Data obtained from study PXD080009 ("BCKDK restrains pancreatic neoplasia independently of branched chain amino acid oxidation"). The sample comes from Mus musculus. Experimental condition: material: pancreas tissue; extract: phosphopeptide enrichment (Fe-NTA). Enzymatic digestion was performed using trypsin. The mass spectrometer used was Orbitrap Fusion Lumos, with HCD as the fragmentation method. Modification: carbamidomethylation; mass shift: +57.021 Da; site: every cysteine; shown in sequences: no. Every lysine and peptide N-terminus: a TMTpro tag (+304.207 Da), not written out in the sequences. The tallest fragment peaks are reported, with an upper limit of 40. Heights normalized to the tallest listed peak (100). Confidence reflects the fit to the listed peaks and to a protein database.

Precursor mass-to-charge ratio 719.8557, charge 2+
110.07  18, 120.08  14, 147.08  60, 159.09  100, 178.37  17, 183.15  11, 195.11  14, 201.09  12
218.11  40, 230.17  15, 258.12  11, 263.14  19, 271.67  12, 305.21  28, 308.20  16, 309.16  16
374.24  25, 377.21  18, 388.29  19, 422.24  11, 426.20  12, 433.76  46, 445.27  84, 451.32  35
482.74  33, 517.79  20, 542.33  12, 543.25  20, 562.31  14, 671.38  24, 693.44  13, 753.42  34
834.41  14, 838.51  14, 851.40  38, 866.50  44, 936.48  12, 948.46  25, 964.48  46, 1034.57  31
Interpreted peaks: 159.09 (W immonium) | 445.27 (b2-H3PO4) | 147.08 (y1) | 964.48 (b6) | 866.50 (b6-H3PO4) | 218.11 (y2) | 851.40 (b5) | 753.42 (b5-H3PO4) | 305.21 (whole tag) | 543.25 (b2) | 309.16 (internal PPN) | 195.11 (internal PP) | 542.33 (b3-H3PO4) | 201.09 (y2-NH3) | 936.48 (a6) | 258.12 (internal WA) | 422.24 (internal PPNL)
Putative peptide: S(+79.97)APPNLWAAQ, 0.99
Mods: phosphorylation on S1
Formula: C56[13C]7H97N14[15N]2O20P
Monoisotopic mass: 1437.6978 Da
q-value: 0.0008
From protein: Bcl2-associated agonist of cell death (Bad, Q61337)
Precursor neutral mass: 1437.697 Da
Cleavage: one end was not made by the enzyme